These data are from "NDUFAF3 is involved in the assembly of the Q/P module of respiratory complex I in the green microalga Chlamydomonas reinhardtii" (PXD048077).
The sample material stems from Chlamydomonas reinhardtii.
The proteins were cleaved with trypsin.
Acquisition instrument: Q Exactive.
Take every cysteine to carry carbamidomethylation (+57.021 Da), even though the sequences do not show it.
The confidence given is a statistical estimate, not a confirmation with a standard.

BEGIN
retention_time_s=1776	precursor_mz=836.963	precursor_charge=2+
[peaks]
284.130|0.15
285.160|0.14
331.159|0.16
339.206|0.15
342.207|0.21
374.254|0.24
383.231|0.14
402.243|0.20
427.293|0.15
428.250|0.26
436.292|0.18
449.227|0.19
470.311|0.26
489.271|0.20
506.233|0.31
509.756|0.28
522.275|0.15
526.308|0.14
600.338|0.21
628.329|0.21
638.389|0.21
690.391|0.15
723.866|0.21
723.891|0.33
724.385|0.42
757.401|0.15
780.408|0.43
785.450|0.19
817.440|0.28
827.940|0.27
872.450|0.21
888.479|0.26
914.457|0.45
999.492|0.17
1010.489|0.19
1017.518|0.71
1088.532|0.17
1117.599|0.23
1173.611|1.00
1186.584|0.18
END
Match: ILSSVGVEAEAEKVNK
Probability correct: 90%
Mods: none
Elemental formula: C72H125N19O26
Matched intensity: 47%
Source protein: Uncharacterized protein (CHLRE_02g143050v5, A8J0R4)
Protein positions: 26-41
Taxon: Chlamydomonas reinhardtii
Precursor neutral mass: 1671.911 Da
Stretches of unproven order: S3-V5, G6-V7, E10-K16
Peak identities: y_7 (817.440); y_8 (888.479); y_9 (1017.518); y_11 (1173.611); y_14++ (723.866); y_15++ (780.408); b_8 (785.450); y_4-H2O (470.311); y_5-NH3 (600.338); y_12-NH3++ (628.329); b_4-H2O (383.231); b_7-H2O (638.389); p-H2O++ (827.940); internal-SSVG (331.159); internal-AEKV (428.250)